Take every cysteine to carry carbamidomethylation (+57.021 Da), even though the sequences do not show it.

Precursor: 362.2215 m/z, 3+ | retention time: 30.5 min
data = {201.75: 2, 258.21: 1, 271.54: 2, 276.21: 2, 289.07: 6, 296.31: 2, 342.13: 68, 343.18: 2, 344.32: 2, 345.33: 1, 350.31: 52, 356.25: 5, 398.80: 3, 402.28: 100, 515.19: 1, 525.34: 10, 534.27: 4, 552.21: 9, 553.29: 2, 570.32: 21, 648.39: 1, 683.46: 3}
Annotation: 201.75 -> y3^2, 289.07 -> y2, 342.13 -> b6^2, 356.25 -> prec-18^3, 398.80 -> b7^2, 402.28 -> y3, 552.21 -> b5-18, 570.32 -> b5, 683.46 -> b6
Peptide: QLINTLLNR (90%)
Formula: C47H85N15O14 | Theoretical neutral mass: 1083.6400 Da | Precursor error: +2.4 ppm | Share of listed intensity explained: 72% | Backbone bonds with an ion: 3 of 8 | Order taken from the database: Q1-T5, N8-R9

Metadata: Species of origin: Arabidopsis thaliana. Recorded for this sample: material: recombinant phototropin2 protein. Protein cleavage by trypsin. Which instrument and fragmentation? LTQ Orbitrap and CID. Low-resolution MS/MS; allow 0.5 m/z on fragment masses.